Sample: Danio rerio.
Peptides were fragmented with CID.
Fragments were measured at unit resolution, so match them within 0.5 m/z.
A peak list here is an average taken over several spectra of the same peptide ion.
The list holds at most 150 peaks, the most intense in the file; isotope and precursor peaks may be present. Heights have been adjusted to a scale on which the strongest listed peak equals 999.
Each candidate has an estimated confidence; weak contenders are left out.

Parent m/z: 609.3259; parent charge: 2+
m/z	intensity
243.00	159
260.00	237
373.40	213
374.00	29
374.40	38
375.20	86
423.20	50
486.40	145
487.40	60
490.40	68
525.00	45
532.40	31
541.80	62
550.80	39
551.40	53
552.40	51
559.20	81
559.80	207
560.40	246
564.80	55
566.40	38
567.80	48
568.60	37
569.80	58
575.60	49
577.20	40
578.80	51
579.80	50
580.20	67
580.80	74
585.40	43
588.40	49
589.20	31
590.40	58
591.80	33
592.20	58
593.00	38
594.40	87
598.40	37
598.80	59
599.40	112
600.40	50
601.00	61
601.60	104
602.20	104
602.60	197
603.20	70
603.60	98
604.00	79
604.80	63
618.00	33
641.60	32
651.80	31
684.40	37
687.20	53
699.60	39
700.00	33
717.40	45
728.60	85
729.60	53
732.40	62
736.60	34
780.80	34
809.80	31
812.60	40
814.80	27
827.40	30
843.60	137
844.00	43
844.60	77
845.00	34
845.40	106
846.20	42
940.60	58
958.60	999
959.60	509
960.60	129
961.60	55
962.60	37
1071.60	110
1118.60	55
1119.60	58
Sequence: VC[Carbamidomethyl]DDELILIK (prob. 99%)
PTMs: carbamidomethylation on C2 | Molecular formula: C53H92N12O18S | Theoretical neutral mass: 1216.6373 Da | Cleavages seen: 8 of 9 | Order not shown by the fragments: none
Labelled peaks:
| m/z | ion |
|---|---|
| 958.60 | y(8)+ |
| 959.60 | y(8)+ 13C |
| 373.40 | y(3)+ |
| 559.80 | y(9)++ |
| 486.40 | y(4)+ |
| 843.60 | y(7)+ |
| 599.40 | y(5)+ |
| 1071.60 | b(9)+ |
| 845.40 | b(7)+ |
| 375.20 | b(3)+ |
| 728.60 | y(6)+ |
| 732.40 | b(6)+ |
| 487.40 | y(4)+ 13C |
| 1118.60 | y(9)+ |
| 827.40 | b(7)-H2O+ |